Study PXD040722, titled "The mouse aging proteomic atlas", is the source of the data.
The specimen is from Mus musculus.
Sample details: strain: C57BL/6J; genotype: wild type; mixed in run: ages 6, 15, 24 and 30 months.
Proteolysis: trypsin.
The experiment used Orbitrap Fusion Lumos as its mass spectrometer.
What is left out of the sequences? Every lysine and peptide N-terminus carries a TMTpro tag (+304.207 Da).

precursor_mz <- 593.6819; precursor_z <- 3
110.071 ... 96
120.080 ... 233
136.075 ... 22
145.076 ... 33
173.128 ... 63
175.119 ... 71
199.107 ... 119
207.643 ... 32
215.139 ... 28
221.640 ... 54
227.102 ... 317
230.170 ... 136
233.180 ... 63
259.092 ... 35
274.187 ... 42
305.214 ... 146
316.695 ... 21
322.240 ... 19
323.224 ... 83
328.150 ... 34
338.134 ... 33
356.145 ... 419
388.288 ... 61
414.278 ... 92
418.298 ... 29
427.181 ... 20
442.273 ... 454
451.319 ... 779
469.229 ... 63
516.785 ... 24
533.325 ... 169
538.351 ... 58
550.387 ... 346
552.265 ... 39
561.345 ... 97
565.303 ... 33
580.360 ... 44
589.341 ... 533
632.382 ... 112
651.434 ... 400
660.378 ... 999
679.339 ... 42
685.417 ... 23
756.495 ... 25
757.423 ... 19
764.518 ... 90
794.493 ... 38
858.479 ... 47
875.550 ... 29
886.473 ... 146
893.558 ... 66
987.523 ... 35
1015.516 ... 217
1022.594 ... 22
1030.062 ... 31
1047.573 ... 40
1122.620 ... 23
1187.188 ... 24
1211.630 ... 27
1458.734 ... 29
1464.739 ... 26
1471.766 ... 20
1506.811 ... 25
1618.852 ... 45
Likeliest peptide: HFAPEELTVK
Certainty: 99%
Modified residues: only the fixed ones; Monoisotopic mass: 1778.0224 Da; Error: +0.8 ppm; Intensity explained: 81%; Bond coverage: 9 of 9; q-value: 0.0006; Species: Mus musculus; Termini: one end was not made by the enzyme; Residues the ladder does not order: none
Peak assignments: 451.319 y1 | 550.387 y2 | 651.434 y3 | 764.518 y4 | 893.558 y5 | 1022.594 y6 | 442.273 b1 | 221.640 b1 2+ | 589.341 b2 | 660.378 b3 | 757.423 b4 | 886.473 b5 | 1015.516 b6 | 875.550 y5-H2O | 1211.630 b8-H2O | 414.278 a1 | 561.345 a2 | 632.382 a3 | 858.479 a5 | 987.523 a6 | 199.107 int(PE-CO) | 215.139 int(LT) | 227.102 int(PE) | 259.092 int(EE) | 338.134 int(PEE-H2O) | 356.145 int(PEE) | 427.181 int(APEE) | 469.229 int(PEEL) | 110.071 imm H | 120.080 imm F | 305.214 whole tag